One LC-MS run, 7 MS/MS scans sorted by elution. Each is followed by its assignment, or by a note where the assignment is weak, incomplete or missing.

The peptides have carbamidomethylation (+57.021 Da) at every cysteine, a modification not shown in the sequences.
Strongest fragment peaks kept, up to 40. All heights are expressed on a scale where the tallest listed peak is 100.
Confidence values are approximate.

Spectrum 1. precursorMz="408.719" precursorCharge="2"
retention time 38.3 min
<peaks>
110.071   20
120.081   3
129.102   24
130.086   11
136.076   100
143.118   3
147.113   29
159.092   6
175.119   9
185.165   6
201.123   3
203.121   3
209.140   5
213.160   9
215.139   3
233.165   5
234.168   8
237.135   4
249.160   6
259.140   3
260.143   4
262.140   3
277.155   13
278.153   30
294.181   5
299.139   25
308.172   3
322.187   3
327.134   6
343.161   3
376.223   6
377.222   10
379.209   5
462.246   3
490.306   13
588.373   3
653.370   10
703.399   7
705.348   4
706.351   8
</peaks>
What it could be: no peptide assigned

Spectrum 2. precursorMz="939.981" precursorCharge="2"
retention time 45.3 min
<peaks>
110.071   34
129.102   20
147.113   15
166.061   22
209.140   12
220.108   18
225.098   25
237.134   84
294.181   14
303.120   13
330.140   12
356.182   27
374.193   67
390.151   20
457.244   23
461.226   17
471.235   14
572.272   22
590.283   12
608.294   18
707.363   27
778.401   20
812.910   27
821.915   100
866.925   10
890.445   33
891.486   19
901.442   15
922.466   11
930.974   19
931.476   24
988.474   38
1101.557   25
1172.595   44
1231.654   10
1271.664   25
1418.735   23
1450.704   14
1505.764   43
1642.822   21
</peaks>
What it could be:
* VHHSFVALSSNKDYFK | 99%
Peak annotations: 821.915: y(14)^2, 237.134: b(2), 374.193: b(3), 1172.595: y(10), 1505.764: y(13), 988.474: y(8), 110.071: imm(H), 890.445: y(15)^2, 812.910: y(14)-H2O^2, 356.182: b(3)-H2O, 707.363: b(6), 1101.557: y(9), 225.098: internal HS, 1271.664: y(11), 931.476: p-H2O^2 13C, 1418.735: y(12), 457.244: y(3), 572.272: y(4), 1642.822: y(14), 129.102: y(1)-H2O, 778.401: b(7), 930.974: p-H2O^2, 891.486: b(8), 608.294: b(5), 461.226: b(4), 147.113: y(1), 901.442: y(7), 294.181: y(2), 471.235: internal HSFV, 590.283: b(5)-H2O, 209.140: a(2), 866.925: b(15)^2

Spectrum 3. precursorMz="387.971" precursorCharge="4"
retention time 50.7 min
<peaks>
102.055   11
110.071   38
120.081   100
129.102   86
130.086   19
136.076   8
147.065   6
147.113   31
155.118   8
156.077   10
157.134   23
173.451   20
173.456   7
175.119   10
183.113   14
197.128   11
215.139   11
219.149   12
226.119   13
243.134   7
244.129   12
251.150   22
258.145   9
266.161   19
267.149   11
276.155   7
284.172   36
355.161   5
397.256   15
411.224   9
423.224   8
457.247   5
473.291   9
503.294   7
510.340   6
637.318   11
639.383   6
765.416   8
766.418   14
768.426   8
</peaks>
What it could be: none found

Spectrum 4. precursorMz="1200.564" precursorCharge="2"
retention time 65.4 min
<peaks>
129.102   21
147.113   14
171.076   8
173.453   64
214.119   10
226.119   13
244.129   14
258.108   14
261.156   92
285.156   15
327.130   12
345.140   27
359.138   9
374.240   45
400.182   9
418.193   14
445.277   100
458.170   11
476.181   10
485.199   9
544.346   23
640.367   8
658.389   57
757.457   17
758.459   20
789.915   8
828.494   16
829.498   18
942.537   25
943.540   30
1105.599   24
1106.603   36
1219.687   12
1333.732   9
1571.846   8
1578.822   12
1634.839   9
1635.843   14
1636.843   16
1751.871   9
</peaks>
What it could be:
* SSTSMSADGPM(ox)NLYNAVNVAINK | 90%
Peak annotations: 445.277: y(4), 261.156: y(2), 658.389: y(6), 374.240: y(3), 345.140: b(4)-H2O, 942.537: y(9), 1105.599: y(10), 544.346: y(5), 129.102: y(1)-H2O, 757.457: y(7), 828.494: y(8), 285.156: internal NAV, 244.129: y(2)-NH3, 258.108: b(3)-H2O, 147.113: y(1), 476.181: b(5)-H2O, 214.119: internal VN, 359.138: internal PM(ox)N

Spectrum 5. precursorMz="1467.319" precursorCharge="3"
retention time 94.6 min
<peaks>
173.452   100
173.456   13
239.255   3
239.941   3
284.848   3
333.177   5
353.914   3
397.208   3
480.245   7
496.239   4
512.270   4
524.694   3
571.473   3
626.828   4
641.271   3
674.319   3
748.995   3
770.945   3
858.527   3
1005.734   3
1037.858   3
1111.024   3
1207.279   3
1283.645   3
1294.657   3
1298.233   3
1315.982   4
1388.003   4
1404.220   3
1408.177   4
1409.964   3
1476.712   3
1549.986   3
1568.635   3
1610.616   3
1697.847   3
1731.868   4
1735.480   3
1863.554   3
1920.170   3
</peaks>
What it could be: not identified

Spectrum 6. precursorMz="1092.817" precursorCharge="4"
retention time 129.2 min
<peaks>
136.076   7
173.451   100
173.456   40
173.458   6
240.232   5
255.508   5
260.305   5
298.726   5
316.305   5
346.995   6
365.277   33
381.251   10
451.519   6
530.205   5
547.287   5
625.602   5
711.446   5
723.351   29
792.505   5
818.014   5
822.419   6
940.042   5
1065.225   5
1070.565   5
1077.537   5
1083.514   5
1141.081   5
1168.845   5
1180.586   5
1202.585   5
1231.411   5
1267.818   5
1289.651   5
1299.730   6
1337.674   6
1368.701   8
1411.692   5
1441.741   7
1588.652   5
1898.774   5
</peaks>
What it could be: no peptide assigned

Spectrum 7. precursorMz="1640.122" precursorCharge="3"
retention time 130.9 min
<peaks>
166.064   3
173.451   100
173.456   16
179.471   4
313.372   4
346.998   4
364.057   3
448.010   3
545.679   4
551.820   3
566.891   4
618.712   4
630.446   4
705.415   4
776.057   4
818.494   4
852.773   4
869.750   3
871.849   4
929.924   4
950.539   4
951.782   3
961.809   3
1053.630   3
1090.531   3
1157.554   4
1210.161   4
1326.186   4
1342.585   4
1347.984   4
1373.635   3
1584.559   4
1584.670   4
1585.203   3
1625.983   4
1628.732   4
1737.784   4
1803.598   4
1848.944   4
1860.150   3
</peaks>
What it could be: unidentified

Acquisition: The study's record names Sulfurospirillum multivorans and Sulfurospirillum cavolei NBRC 109482. Recorded for this sample: material: cells; extract: crude extract, short SDS gel cleanup. Protein digestion was performed with trypsin. Instrument = Orbitrap Fusion; fragmentation = HCD.